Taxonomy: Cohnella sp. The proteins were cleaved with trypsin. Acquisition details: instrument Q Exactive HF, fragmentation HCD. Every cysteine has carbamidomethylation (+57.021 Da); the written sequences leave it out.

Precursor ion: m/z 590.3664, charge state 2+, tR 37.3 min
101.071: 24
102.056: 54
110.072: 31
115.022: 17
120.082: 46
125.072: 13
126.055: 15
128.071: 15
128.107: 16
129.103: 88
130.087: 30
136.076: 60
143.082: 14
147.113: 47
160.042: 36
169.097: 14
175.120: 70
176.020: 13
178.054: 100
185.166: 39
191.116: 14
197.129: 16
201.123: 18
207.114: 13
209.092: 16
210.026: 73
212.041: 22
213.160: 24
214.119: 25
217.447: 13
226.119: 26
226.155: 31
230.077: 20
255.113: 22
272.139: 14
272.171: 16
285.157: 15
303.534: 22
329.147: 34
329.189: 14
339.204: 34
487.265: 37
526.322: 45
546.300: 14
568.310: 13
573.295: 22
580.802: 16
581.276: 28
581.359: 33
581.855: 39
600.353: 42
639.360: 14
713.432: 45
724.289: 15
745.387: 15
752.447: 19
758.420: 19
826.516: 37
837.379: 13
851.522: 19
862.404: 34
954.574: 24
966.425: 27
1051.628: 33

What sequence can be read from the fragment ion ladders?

The uncharged mass of the precursor at m/z 590.3664 (2+) is 1178.718 Da.

Take water plus a proton (19.018) as the start and read the y series from the C-terminus:
y1 175.120: +156.102 = R
y3 329.189: +154.069 = a mass that would fit G + P
y5 487.265: +158.076 = a mass that would fit A + S, or G + T
y6 600.353: +113.088 = L/I
y7 713.432: +113.079 = L/I
y8 826.516: +113.084 = L/I
y9 954.574: +128.058 = Q
y10 1051.628: +97.054 = P
Last y -> MH+ (whole peptide): 128.10 = K

b ions, from the N-terminus, starting at a proton (1.007):
b2 226.155: +225.148 = a mass that would fit K + P
b 851.522: +625.367 = residues not identified by this step
From the end of the b ladder to the whole peptide (MH+, less water): 310.19 = residues not identified by this step

Partial sequence: KPQLLL<gap 158.076><gap 154.069>R. Leu and Ile weigh the same, so both are written L.

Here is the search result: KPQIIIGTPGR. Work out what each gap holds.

GT accounts for the 158.076 gap (calc. 158.069).
PG accounts for the 154.069 gap (calc. 154.074).
Total: 1178.714 Da calculated, 1178.718 Da from the precursor.

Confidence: 99%
Interpreted peaks: 175.120: y1, 329.189: y3, 487.265: y5, 600.353: y6, 713.432: y7, 826.516: y8, 954.574: y9, 1051.628: y10, 526.322: y10^2, 226.155: b2, 851.522: b8, 581.359: precursor-18^2, 581.855: precursor-17^2, 339.204: int. PQI, 101.071: immonium Q